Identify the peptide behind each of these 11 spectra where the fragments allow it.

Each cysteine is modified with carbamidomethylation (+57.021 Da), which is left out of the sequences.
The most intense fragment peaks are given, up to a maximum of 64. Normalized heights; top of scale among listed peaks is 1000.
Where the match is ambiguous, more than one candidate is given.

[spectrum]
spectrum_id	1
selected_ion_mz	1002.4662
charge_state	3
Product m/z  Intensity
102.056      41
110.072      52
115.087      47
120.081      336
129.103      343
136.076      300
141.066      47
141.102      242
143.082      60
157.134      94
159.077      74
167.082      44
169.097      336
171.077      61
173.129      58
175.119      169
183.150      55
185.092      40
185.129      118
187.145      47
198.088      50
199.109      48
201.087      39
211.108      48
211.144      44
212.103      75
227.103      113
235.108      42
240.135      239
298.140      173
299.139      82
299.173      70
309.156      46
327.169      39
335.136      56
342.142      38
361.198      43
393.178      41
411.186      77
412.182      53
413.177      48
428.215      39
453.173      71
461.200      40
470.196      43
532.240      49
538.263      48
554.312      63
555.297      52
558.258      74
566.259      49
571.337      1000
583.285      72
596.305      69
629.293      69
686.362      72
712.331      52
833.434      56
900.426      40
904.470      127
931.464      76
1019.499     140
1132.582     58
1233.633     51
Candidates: no reliable match
Measured neutral mass: 3004.377 Da

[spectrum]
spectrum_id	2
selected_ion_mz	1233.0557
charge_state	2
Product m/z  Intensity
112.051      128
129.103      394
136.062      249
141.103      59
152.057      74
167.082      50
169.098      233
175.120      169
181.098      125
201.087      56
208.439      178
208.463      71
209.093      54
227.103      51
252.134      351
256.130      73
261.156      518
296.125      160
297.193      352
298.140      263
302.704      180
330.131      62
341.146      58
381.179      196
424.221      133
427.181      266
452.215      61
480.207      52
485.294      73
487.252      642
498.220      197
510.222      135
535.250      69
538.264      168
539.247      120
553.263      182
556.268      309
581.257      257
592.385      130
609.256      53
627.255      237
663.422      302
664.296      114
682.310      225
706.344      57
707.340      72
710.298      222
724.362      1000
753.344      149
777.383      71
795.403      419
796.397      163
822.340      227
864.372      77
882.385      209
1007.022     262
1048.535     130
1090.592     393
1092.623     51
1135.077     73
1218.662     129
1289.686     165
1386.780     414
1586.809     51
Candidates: none found
Measured neutral mass: 2464.097 Da

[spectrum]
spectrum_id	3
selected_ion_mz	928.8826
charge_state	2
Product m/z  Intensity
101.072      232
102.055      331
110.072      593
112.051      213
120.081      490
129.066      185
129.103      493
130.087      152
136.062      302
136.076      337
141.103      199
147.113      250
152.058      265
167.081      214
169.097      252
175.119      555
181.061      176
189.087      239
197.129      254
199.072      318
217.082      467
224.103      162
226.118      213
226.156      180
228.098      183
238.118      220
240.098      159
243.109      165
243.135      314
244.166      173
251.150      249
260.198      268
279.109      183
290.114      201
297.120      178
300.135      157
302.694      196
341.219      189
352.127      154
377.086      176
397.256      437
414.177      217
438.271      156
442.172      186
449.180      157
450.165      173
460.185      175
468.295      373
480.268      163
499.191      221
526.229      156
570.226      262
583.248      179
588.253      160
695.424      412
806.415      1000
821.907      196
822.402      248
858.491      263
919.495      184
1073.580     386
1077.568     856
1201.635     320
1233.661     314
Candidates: {"S(+79.97)GTS(+79.97)YGAGSAYGGIAHLK": 0.55, "SGT(+79.97)S(+79.97)YGAGSAYGGIAHLK": 0.25, "S(+79.97)GT(+79.97)SYGAGSAYGGIAHLK": 0.05}
The site of the modification is ambiguous.
Measured neutral mass: 1855.751 Da
Fragment assignments (first sequence):
y1	147.11
y2	260.20
y3	397.26
y4	468.30
y7	695.42
y8	858.49
y11	1073.58
y13	1201.64
y1-H2O	129.10
y1-NH3	130.09
b3-H3PO4	228.10
immonium H	110.07
immonium Y	136.08

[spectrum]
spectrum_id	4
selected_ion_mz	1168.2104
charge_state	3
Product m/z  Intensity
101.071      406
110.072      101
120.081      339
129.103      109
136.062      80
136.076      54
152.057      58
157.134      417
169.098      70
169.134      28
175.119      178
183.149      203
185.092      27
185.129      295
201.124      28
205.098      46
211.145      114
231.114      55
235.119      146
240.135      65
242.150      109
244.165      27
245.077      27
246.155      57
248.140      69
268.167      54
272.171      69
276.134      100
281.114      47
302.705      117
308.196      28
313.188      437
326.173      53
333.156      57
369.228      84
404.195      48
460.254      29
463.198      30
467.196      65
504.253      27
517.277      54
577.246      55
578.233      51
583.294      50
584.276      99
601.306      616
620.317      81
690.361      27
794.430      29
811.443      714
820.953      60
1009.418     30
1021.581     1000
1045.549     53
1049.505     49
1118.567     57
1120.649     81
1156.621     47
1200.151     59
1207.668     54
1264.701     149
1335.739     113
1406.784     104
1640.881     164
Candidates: {"AIQFGFDES(+79.97)PAITHST(+79.97)PHAAGSVPIPIPGSNAR": 0.30, "AIQFGFDES(+79.97)PAIT(+79.97)HSTPHAAGSVPIPIPGSNAR": 0.30, "AIQFGFDES(+79.97)PAITHS(+79.97)TPHAAGSVPIPIPGSNAR": 0.25, "AIQFGFDESPAIT(+79.97)HST(+79.97)PHAAGSVPIPIPGSNAR": 0.05}
The site of the modification is ambiguous.
Measured neutral mass: 3501.609 Da
Fragment assignments (first sequence):
y1	175.12
y2	246.16
y5	504.25
y6	601.31
y8	811.44
y10	1021.58
y11	1120.65
y13	1264.70
y14	1335.74
y15	1406.78
y17	1640.88
y17++	820.95
b2	185.13
b3	313.19
b4	460.25
b5	517.28
y6-H2O	583.29
y6-NH3	584.28
a2	157.13
int PA	169.10
int PI-CO	183.15
int FG	205.10
int PI	211.15
int PH	235.12
int IQ	242.15
int DE	245.08
int QF-CO	248.14
int IPG	268.17
int QF	276.13
int PIP	308.20
int QFG	333.16
int FGFD	467.20
immonium Q	101.07
immonium H	110.07
immonium F	120.08

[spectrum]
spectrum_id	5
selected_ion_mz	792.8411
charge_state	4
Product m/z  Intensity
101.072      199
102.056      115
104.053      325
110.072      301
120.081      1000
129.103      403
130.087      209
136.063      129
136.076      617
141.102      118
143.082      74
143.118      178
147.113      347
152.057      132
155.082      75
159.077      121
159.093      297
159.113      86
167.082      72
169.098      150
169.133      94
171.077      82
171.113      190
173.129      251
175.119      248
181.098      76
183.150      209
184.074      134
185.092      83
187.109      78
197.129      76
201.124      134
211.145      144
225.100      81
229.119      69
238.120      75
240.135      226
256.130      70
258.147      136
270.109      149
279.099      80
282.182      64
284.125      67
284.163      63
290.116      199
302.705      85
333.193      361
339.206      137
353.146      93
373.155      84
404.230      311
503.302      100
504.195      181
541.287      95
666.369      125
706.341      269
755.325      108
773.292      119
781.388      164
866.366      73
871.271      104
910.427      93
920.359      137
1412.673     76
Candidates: unknown
Measured neutral mass: 3167.335 Da

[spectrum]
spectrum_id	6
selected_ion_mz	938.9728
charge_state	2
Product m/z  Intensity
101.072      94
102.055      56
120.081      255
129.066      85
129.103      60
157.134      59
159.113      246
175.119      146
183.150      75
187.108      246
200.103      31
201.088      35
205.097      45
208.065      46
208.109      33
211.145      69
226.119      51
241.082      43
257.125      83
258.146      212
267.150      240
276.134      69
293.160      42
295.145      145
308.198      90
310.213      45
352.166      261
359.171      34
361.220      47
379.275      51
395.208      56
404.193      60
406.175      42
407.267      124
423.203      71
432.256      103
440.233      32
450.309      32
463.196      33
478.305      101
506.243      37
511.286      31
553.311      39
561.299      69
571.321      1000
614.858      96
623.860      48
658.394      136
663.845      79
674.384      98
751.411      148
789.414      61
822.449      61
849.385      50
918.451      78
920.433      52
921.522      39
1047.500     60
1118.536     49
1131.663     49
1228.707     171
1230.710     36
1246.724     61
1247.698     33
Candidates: {"FFGAQPPLVAPT(+79.97)PPTTR": 0.95}
Error: +1.4 ppm | Cleavages seen: 8 of 16 | Measured neutral mass: 1875.931 Da | Stretches of unproven order: P6-V9, P11-T12, P13-T16
Fragment assignments:
y1	175.12
y5	571.32
y7	849.39
y8	920.43
y12++	663.85
b2	295.15
b3	352.17
b4	423.20
y5-H2O	553.31
y7-H3PO4	751.41
y8-H3PO4	822.45
y9-H3PO4	921.52
y11-H3PO4	1131.66
y12-H3PO4	1228.71
y12-H3PO4++	614.86
a2	267.15
a4	395.21
int GA	129.07
int PL-CO	183.15
int AQ	200.10
int FG	205.10
int PL	211.15
int QP	226.12
int GAQ	257.13
int FGA	276.13
int PPL	308.20
int PLV	310.21
int FGAQ	404.19
int PPLV	407.27
int PPLVA	478.31
immonium Q	101.07
immonium F	120.08

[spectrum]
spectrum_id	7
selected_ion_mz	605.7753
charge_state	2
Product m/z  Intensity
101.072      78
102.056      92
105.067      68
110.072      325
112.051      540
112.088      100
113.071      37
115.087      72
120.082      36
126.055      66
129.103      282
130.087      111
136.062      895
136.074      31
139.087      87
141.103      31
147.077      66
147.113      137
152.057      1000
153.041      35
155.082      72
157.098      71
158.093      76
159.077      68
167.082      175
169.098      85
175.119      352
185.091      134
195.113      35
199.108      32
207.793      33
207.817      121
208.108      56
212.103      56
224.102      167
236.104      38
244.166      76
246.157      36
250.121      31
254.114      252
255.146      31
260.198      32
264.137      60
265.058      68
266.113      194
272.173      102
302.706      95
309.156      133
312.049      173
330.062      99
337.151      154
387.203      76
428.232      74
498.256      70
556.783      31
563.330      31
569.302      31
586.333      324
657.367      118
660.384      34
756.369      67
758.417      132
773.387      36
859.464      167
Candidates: {"S(+79.97)PSTTAPSINR": 0.95, "SPS(+79.97)TTAPSINR": 0.05}
The site of the modification is ambiguous.
Error: -2.5 ppm | Cleavages seen: 6 of 10 | Measured neutral mass: 1209.536 Da | Stretches of unproven order: S1-P2, P7-N10
Fragment assignments (first sequence):
y1	175.12
y5	586.33
y6	657.37
y7	758.42
y8	859.46
b2	265.06
y1-NH3	158.09
y5-NH3	569.30
b2-H3PO4	167.08
b3-H3PO4	254.11
precursor-H3PO4++	556.78
immonium R-NH3	112.09

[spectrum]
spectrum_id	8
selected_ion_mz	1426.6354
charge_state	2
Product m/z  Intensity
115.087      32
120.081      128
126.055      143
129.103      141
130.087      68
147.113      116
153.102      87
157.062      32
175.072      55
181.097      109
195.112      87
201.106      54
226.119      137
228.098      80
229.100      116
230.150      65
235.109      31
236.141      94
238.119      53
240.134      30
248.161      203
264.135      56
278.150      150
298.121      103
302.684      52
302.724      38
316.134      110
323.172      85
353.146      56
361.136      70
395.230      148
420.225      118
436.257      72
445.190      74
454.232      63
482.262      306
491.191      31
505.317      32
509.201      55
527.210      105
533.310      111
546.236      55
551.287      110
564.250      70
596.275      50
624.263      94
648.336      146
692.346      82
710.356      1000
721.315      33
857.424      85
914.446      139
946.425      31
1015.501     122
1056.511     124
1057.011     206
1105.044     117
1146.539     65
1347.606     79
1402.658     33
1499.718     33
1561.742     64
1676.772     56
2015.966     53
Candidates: unassigned
Measured neutral mass: 2851.256 Da

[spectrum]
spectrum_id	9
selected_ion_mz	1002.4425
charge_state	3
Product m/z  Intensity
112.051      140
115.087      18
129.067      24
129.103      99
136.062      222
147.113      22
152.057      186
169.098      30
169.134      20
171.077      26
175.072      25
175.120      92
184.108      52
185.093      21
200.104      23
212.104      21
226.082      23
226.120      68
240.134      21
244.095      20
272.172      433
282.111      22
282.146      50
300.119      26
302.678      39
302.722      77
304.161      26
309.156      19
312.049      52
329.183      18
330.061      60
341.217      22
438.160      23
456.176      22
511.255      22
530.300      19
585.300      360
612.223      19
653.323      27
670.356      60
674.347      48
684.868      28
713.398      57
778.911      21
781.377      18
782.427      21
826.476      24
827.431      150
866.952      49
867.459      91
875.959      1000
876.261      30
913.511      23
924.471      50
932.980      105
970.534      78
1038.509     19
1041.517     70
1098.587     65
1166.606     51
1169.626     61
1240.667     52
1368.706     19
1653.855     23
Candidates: {"SSS(+79.97)TES(+79.97)STTINPPSTGAAAQGSLKPSEPR": 0.10, "SSS(+79.97)TESS(+79.97)TTINPPSTGAAAQGSLKPSEPR": 0.10, "SSST(+79.97)ESS(+79.97)TTINPPSTGAAAQGSLKPSEPR": 0.05, "SSSTES(+79.97)S(+79.97)TTINPPSTGAAAQGSLKPSEPR": 0.05}
The site of the modification is ambiguous.
Measured neutral mass: 3004.306 Da
Fragment assignments (first sequence):
y1	175.12
y2	272.17
y5	585.30
y6	713.40
y7	826.48
y8	913.51
y9	970.53
y10	1098.59
y11	1169.63
y12	1240.67
y14	1368.71
y14++	684.87
y16++	778.91
y17	1653.86
y17++	827.43
y18++	875.96
y19++	932.98
b2	175.07
y18-H2O++	866.95
y18-NH3++	867.46
y19-NH3++	924.47
b3-H3PO4	244.10
int GA	129.07
int NP-CO	184.11
int PS	185.09
int AQ	200.10
int NP	212.10
int PPS	282.15
int NPP	309.16
int TIN	329.18
int PPSTGA	511.26

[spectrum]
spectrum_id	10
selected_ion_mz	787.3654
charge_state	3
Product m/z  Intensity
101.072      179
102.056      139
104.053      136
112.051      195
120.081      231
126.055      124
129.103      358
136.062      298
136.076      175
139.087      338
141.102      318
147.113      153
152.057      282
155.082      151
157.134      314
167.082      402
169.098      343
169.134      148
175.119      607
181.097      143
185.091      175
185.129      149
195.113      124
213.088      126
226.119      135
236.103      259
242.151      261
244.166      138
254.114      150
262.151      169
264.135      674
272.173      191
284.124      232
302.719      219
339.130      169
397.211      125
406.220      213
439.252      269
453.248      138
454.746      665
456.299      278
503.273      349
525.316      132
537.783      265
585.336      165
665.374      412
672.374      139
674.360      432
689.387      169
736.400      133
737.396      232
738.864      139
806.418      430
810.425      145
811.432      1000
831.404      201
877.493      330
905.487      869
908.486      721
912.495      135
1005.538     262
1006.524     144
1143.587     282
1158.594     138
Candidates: no peptide assigned
Measured neutral mass: 2359.074 Da

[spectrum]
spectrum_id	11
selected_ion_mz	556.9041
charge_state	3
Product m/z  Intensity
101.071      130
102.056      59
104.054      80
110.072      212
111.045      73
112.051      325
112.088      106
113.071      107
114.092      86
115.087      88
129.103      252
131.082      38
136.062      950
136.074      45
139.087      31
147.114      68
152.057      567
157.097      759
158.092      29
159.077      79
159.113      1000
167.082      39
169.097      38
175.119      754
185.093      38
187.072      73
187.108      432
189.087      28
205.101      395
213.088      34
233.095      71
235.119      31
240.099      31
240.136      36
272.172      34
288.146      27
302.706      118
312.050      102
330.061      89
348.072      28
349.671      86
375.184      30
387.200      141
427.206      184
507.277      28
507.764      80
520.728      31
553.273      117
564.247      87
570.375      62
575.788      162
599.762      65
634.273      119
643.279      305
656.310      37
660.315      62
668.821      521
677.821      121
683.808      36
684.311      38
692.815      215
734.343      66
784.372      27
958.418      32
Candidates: {"SVVSASS(+79.97)ASDRDHDR": 0.45, "SVVSAS(+79.97)SASDRDHDR": 0.30, "SVVS(+79.97)ASSASDRDHDR": 0.20, "SVVSASSAS(+79.97)DRDHDR": 0.05}
The site of the modification is ambiguous.
Measured neutral mass: 1667.690 Da
Fragment assignments (first sequence):
y1	175.12
y3	427.21
y5++	349.67
b2	187.11
b11++	564.25
y1-NH3	158.09
y3-H2O++	205.10
y9-H3PO4++	520.73
y11-H3PO4++	599.76
y12-H3PO4++	643.28
y13-H3PO4++	692.82
b2-H2O	169.10
a2	159.11
immonium H	110.07
immonium R-NH3	112.09

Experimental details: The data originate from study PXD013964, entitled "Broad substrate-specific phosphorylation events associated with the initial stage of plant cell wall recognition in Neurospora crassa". Species of origin: Neurospora crassa. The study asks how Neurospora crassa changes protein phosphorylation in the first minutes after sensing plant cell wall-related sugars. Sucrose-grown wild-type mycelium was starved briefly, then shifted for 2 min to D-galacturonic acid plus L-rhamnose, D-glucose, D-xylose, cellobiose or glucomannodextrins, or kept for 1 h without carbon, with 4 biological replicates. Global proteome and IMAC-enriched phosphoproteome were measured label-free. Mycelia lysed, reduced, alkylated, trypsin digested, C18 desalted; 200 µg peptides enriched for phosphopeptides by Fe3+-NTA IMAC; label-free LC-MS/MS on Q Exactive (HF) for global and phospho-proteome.